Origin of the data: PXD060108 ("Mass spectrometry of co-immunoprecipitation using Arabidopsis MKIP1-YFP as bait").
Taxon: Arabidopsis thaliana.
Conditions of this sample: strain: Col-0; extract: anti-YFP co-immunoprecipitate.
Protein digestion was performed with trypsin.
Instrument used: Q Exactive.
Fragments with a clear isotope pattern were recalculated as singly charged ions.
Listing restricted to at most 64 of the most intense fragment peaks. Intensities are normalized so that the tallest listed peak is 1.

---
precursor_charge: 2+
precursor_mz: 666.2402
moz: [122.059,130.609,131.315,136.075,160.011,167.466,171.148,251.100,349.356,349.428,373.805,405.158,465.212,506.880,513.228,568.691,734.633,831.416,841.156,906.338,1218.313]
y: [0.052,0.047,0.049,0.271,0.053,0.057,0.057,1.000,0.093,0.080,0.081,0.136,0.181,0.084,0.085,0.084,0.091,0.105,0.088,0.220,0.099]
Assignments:
mz,ion
513.228,y4
906.338,y7 +DDY
251.100,a2
136.075,imm. Y
Sequence: DYM[+15.9949]DDYHDEL - 60%; anything else - 40%
Observed mass: 1330.466 Da